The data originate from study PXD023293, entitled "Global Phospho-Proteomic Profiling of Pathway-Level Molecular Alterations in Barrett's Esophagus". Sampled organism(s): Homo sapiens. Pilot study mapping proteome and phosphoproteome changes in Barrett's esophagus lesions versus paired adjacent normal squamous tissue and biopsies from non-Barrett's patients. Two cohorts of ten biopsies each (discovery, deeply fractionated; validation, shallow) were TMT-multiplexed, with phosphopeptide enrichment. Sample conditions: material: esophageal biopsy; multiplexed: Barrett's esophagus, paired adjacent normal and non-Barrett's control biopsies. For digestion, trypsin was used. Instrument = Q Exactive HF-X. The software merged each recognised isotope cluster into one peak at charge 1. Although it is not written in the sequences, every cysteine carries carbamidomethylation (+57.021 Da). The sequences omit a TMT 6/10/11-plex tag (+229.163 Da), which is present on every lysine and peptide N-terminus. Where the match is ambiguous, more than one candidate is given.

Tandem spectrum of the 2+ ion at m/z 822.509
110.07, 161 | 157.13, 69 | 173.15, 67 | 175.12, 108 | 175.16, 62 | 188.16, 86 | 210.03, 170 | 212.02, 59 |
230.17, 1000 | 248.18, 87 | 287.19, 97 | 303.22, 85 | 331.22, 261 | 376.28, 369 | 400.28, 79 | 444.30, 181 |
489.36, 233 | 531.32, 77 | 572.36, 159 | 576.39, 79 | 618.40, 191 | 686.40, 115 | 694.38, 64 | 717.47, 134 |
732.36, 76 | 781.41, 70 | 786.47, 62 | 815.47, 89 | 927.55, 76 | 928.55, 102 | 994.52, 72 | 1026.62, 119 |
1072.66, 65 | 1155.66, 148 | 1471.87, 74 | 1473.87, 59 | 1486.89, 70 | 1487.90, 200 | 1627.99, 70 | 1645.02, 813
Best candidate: TLQNQLVELK
Confidence: firm
Modifications: only the fixed ones; Share of listed intensity explained: 51%; Bonds covered: 8 of 9; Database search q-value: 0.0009; From protein: Microtubule-actin cross-linking factor 1, isoforms 1/2/3/4/5 (MACF1, Q9UPN3); Precursor neutral mass: 1643.003 Da; Residues whose order the peaks leave open: Q5-L6
Peak identities:
- 376.28: y1 +K
- 489.36: y2 +L
- 618.40: y3 +E
- 717.47: y4 +V
- 1072.66: y7 +NQL
- 331.22: b1 +T
- 444.30: b2 +L
- 572.36: b3 +Q
- 686.40: b4 +N
- 927.55: b6 +QL
- 1026.62: b7 +V
- 1155.66: b8 +E
- 303.22: a1
- 230.17: cleaved tag